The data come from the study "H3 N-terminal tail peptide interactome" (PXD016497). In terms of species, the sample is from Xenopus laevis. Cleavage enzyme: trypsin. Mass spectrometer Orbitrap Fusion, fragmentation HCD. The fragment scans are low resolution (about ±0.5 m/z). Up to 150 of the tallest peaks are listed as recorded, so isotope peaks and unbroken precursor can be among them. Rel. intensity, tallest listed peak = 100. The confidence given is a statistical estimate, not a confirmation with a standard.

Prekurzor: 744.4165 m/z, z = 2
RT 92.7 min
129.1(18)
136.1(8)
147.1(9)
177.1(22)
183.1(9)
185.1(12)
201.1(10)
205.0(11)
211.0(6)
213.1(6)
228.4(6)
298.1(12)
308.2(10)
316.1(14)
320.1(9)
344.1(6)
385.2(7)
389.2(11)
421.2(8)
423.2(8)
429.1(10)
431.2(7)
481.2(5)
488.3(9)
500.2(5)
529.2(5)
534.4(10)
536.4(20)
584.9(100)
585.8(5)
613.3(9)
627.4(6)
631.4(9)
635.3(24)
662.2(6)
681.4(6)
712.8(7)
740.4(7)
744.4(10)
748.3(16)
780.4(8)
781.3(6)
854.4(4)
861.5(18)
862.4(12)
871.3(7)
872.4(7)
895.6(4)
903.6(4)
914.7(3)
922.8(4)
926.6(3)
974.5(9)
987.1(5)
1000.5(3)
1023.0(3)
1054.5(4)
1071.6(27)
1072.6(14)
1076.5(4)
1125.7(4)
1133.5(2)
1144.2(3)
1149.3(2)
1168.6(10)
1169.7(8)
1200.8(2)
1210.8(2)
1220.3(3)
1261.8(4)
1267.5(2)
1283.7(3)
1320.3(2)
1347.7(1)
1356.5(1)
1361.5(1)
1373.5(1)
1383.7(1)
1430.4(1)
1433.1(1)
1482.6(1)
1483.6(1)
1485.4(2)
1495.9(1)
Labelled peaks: 129.1 = y1-H2O | 147.1 = y1 | 177.1 = a2 | 205.0 = b2 | 320.1 = b3 | 389.2 = y3 | 431.2 = y7++ | 488.3 = y4 | 536.4 = y9++ | 584.9 = y10++ | 635.3 = y5 | 740.4 = b7 | 748.3 = y6 | 861.5 = y7 | 862.4 = y7 13C | 974.5 = y8 | 1000.5 = b9 | 1054.5 = y9-NH3 | 1071.6 = y9 | 1072.6 = y9 13C | 1168.6 = y10 | 1169.7 = y10 13C | 1283.7 = y11
Leading candidate: GFDPPIIIFVNQK, probability 99%
Modifications: none
Molecular formula: C72H110N16O18
Calculated mass: 1486.8184 Da
Precursor mass error: +0.0 ppm
Bond coverage: 10 of 12
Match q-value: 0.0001
Order not shown by the fragments: G1-F2, N11-Q12